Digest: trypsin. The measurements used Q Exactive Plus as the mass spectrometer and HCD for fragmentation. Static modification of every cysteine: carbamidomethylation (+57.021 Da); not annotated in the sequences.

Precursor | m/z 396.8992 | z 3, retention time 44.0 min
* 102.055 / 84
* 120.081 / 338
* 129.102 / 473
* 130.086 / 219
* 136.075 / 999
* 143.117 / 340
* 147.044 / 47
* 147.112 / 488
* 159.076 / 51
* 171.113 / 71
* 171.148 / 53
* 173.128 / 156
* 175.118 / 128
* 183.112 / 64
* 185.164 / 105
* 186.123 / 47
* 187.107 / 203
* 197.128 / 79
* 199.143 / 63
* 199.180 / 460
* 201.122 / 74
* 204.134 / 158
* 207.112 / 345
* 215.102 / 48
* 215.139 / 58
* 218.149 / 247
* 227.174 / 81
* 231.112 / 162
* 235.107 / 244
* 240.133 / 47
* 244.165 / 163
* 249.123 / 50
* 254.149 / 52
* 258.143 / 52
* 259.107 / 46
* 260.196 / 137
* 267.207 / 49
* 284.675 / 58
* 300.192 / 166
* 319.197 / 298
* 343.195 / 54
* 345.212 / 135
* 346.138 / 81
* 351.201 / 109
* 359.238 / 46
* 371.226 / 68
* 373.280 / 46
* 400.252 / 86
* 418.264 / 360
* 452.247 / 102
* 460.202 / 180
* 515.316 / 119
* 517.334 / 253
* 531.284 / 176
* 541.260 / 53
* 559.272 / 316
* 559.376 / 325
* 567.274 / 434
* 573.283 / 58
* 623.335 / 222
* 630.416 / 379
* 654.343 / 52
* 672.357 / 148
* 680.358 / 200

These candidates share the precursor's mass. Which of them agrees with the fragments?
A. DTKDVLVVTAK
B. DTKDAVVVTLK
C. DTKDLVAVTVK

It is A, DTKDVLVVTAK.

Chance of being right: 0.99
Annotation:
y1 147.112
y1-H2O 129.102
y6 630.416
y4 418.264
b5 559.272
y3 319.197
y5 517.334
y2 218.149
y1-NH3 130.086
b4 460.202
int. VVT 300.192
b6 672.357
y4-H2O 400.252
y2-NH3 201.122
int. VVTA 371.226
int. KDV 343.195
b5-H2O 541.260
b6-H2O 654.343